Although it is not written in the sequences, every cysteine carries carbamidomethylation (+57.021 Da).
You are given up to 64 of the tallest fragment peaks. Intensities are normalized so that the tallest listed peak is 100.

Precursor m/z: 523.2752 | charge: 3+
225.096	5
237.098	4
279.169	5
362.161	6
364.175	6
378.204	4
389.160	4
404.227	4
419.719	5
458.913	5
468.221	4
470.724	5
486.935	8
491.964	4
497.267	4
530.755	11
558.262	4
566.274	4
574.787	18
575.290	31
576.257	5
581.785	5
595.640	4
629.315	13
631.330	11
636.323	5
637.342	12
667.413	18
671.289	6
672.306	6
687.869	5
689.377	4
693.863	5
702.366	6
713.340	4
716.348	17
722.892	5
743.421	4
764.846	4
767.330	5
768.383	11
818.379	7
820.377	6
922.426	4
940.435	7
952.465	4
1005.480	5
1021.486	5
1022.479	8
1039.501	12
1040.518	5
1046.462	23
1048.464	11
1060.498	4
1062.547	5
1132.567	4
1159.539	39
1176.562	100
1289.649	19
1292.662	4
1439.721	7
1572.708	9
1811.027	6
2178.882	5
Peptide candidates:
1) KTELEDHSVHLLF: high
Modifications: none
Calculated monoisotopic mass: 1566.8042 Da
Error: -0.3 ppm
Backbone bonds with an ion: 6 of 12
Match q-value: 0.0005
Species: Mus musculus
Measured neutral mass: 1566.804 Da
Cleavage: one end was not made by the enzyme
Residues whose order the peaks leave open: T2-D6, H7-S8, L12-F13
Fragment assignments:
- 279.17: y2
- 470.72: b8^2
- 636.32: b11-H2O^2
- 716.35: b6
- 922.43: b8-H2O
- 940.44: b8
- 1021.49: b9-H2O
- 1022.48: b9-NH3
- 1039.50: b9
- 1159.54: b10-NH3
- 1176.56: b10
- 1289.65: b11
- 1439.72: y12

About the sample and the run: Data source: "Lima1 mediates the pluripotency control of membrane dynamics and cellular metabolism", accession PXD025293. In terms of species, the sample is from Mus musculus. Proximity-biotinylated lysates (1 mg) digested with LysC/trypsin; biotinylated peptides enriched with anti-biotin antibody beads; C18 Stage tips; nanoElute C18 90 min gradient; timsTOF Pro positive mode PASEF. Sample details: treatment: proximity-dependent biotinylation of Lima1 interactors; extract: anti-biotin antibody enrichment of biotinylated peptides. Proteolysis was carried out with trypsin. The mass spectrometer was timsTOF Pro. Note that fragments of known charge are reported as if singly charged.